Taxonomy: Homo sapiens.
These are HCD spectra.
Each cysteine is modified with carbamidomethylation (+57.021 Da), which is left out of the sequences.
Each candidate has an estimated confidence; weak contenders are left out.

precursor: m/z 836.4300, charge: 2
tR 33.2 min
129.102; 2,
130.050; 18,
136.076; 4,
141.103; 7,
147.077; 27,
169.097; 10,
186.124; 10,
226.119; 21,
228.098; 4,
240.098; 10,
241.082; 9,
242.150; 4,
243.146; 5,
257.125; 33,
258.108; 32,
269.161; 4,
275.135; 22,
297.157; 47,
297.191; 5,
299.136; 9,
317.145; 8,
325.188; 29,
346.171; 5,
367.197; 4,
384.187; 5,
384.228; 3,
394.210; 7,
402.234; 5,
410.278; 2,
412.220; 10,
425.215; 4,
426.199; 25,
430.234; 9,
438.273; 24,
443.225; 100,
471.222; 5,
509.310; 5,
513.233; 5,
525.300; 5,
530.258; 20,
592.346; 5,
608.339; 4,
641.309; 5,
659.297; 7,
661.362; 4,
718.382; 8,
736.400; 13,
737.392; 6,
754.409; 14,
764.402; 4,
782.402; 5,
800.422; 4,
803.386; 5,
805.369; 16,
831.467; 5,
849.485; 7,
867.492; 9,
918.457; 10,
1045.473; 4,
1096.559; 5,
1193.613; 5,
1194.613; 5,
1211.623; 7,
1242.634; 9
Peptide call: LGSTAPQVLSTSSPAQQ
Assignment confidence: very high
Chemical formula: C70H118N20O27
Calculated monoisotopic mass: 1670.8475 Da
Intensity explained: 77%
Taxon: Homo sapiens
Observed mass: 1670.845 Da
Order not shown by the fragments: L1-A5, P6-V8, S10-S12
Fragment annotation: 130.050: y1-NH3 | 141.103: internal AP-CO | 147.077: y1 | 169.097: internal AP | 226.119: internal PQ | 257.125: y2-H2O | 258.108: y2-NH3 | 275.135: y2 | 297.157: internal APQ | 317.145: internal GSTA | 325.188: internal PQV | 346.171: y3 | 384.187: internal SPAQ | 402.234: a5 | 412.220: b5-H2O | 425.215: y4-H2O | 426.199: y4-NH3 | 430.234: b5 | 438.273: internal PQVL | 443.225: y4 | 513.233: y5-NH3 | 525.300: internal PQVLS | 530.258: y5 | 736.400: b8-H2O | 754.409: b8 | 805.369: y8 | 849.485: b9-H2O | 867.492: b9 | 918.457: y9 | 1211.623: b13-H2O | 1242.634: y12